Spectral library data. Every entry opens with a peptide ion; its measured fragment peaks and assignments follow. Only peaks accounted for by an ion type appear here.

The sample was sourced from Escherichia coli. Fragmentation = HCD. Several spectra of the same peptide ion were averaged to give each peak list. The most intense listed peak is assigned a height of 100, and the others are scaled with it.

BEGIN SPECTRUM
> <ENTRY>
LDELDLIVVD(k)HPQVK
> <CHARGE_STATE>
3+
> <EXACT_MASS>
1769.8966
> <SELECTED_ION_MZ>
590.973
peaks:
    [101.071, 34] [Imm-Q]
    [102.055, 35] [Imm-E]
    [110.072, 100] [Imm-H]
    [129.103, 63] [y(1)-H2O]
    [130.087, 55] [y(1)-NH3]
    [147.113, 56] [y(1)]
    [201.124, 88] [a(2)]
    [211.109, 17] [b(2)-H2O]
    [229.119, 46] [b(2)]
    [246.181, 21] [y(2)]
    [325.187, 33] [internal-PQV]
    [340.151, 14] [b(3)-H2O]
    [357.217, 18] [y(3)-NH3]
    [374.243, 13] [y(3)]
    [462.250, 26] [internal-HPQV]
    [471.295, 67] [y(4)]
    [473.187, 22] [internal-DELD]
    [584.316, 26] [y(10)-H2O 2+]
    [584.805, 15] [y(10)-NH3 2+]
    [593.321, 36] [y(10) 2+]
    [608.354, 20] [y(5)]
    [707.366, 20] [y(12) 2+]
    [761.335, 23] [y(6)]
    [763.378, 20] [b(13) 2+]
    [771.901, 19] [y(13) 2+]
    [820.406, 20] [y(14)-H2O 2+]
    [820.905, 32] [y(14)-NH3 2+]
    [829.416, 26] [y(14) 2+]
    [829.904, 22] [y(14) 2+ 13C]
    [860.390, 20] [y(7)]
    [959.472, 34] [y(8)]
    [1072.555, 15] [y(9)]
END SPECTRUM
Match confidence: firm

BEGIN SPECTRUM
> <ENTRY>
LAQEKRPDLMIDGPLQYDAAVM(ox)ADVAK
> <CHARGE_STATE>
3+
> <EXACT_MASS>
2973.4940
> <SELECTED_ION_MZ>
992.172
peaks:
    [218.152, 27] [y(2)]
    [339.205, 22] [internal-PLQ]
    [648.365, 26] [b(11) 2+]
    [650.322, 32] [y(6)]
    [705.878, 69] [b(12) 2+]
    [734.393, 21] [b(13) 2+]
    [749.391, 25] [y(7)]
    [754.380, 26] [y(14) 2+]
    [782.907, 36] [b(14) 2+]
    [820.426, 29] [y(8)]
    [839.454, 42] [b(15) 2+]
    [891.461, 43] [y(9)]
    [903.486, 53] [b(16) 2+]
    [938.505, 37] [b(8)]
    [942.495, 28] [y(10)-CH4SO]
    [986.504, 29] [precursor-NH3 3+]
    [1006.491, 67] [y(10)]
    [1042.534, 23] [b(18) 2+]
    [1105.565, 48] [y(11)-CH4SO]
    [1169.561, 100] [y(11)]
    [1182.634, 27] [b(10)]
    [1280.609, 51] [y(12)-NH3]
    [1295.713, 30] [b(11)]
    [1297.628, 41] [y(12)]
    [1410.744, 83] [b(12)]
    [1467.766, 47] [b(13)]
    [1500.787, 44] [y(15)-CH4SO]
    [1501.790, 45] [y(15)-CH4SO 13C]
END SPECTRUM
Match confidence: firm

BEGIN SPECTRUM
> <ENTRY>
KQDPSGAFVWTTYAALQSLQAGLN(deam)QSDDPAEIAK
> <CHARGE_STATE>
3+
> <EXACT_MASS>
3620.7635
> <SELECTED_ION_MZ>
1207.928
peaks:
    [298.140, 7] [internal-PAE]
    [313.152, 3] [internal-PSGA]
    [331.234, 21] [y(3)]
    [372.188, 13] [b(3)]
    [411.224, 5] [internal-PAEI]
    [460.219, 4] [internal-PSGAF]
    [460.278, 10] [y(4)]
    [482.261, 4] [internal-PAEIA]
    [559.287, 7] [internal-PSGAFV]
    [628.367, 100] [y(6)]
    [650.822, 5] [b(12)-H2O 2+]
    [684.331, 14] [b(7)]
    [732.355, 7] [b(13)-H2O 2+]
    [743.395, 21] [y(7)]
    [776.876, 13] [b(14) 2+]
    [803.391, 7] [b(15)-H2O 2+]
    [812.393, 18] [b(15) 2+]
    [831.400, 15] [b(8)]
    [858.429, 12] [y(8)]
    [868.938, 8] [b(16) 2+]
    [930.471, 39] [b(9)]
    [945.453, 34] [y(9)]
    [967.978, 9] [b(18)-NH3 2+]
    [976.486, 9] [b(18) 2+]
    [1056.487, 12] [y(10)-NH3]
    [1073.512, 21] [y(10)]
    [1116.549, 23] [b(10)]
    [1132.572, 9] [b(21) 2+]
    [1188.542, 50] [y(11)]
    [1199.593, 7] [b(11)-H2O]
    [1217.599, 13] [b(11)]
    [1300.641, 11] [b(12)-H2O]
    [1301.629, 20] [y(12)]
    [1318.647, 12] [b(12)]
    [1358.650, 79] [y(13)]
    [1429.686, 54] [y(14)]
    [1481.707, 12] [b(13)]
    [1540.721, 24] [y(15)-NH3]
    [1552.748, 17] [b(14)]
    [1557.745, 18] [y(15)]
    [1623.786, 21] [b(15)]
    [1670.830, 12] [y(16)]
    [1736.867, 21] [b(16)]
    [1757.864, 21] [y(17)]
    [1864.923, 10] [b(17)]
    [1868.897, 8] [y(18)-NH3]
    [1885.920, 7] [y(18)]
END SPECTRUM
Match confidence: firm